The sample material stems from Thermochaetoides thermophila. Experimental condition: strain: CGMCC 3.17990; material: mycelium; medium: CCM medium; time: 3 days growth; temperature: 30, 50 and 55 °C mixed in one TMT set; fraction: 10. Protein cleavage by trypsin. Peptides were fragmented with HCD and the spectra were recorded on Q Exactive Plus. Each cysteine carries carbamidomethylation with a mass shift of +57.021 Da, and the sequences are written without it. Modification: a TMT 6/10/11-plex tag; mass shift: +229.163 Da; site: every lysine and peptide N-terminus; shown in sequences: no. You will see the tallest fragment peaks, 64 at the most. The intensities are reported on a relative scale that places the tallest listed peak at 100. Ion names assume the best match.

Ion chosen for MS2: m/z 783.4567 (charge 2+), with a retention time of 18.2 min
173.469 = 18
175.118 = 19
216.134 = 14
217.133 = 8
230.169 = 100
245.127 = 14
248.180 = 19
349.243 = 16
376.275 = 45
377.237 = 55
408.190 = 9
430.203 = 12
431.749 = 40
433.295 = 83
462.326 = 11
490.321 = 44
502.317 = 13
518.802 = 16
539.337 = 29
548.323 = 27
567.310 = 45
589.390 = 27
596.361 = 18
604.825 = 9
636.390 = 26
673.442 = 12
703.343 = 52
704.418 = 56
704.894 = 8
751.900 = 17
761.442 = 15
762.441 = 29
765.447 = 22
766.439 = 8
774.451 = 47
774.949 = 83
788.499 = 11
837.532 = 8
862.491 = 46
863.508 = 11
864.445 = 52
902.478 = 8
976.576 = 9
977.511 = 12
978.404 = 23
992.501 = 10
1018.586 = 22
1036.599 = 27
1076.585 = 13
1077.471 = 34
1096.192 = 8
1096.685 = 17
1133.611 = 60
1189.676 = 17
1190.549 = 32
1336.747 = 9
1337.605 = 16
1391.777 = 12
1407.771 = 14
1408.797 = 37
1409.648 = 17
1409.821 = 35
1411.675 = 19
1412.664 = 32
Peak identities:
- 376.28: y(1)
- 433.30: y(2)
- 548.32: y(3)
- 761.44: y(5)
- 431.75: y(6)²⁺
- 977.51: y(7)
- 1076.59: y(8)
- 1189.68: y(9)
- 377.24: b(1)
- 490.32: b(2)
- 589.39: b(3)
- 704.42: b(4)
- 862.49: b(6)
- 1018.59: b(7)
- 1133.61: b(8)
- 567.31: b(8)²⁺
- 349.24: a(1)
- 462.33: a(2)
- 774.45: prec-H2O²⁺
- 430.20: int(DTGR)
- 230.17: intact tag
- 774.95: prec-H2O²⁺ M+1
Proposed peptide: FIVDTGRN(+0.98)GK, secure, 99%
Chemical formula: C64[13C]8H118N16[15N]2O20; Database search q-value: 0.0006; Organism: Chaetomium thermophilum; Order taken from the database: none